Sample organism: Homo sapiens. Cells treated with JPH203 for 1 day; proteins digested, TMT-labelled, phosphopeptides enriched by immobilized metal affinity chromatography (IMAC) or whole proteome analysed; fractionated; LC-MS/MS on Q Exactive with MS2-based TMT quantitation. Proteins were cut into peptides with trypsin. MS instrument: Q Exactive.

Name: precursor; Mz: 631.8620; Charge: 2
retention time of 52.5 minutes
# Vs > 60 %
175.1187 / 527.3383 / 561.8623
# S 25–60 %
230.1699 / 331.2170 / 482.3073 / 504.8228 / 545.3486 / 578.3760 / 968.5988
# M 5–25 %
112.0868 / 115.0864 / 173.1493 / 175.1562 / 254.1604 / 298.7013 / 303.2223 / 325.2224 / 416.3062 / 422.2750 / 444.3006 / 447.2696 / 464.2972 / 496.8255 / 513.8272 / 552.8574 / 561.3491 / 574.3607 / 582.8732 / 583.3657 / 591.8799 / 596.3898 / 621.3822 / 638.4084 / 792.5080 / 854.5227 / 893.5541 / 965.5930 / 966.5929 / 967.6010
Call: [TMT6plex]-TLT[Phospho]PPLRR
ID confidence: favoured, 80%
Competing matches: [TMT6plex]-T[Phospho]LTPPLRR [outside chance, 15%]
The peaks do not settle the modification site.
Species: Homo sapiens
Precursor neutral mass: 1261.709 Da
Assignments for the leading candidate: imm R-NH3 = 112.0868, y1 = 175.1187, cleaved tag = 230.1699, a1 = 303.2223, b1 = 331.2170, a2 = 416.3062, b2 = 444.3006, internal-PPLR = 464.2972, b3-H3PO4 = 527.3383, prec-H3PO4^2+ = 582.8732, y5-NH3 = 621.3822, y5 = 638.4084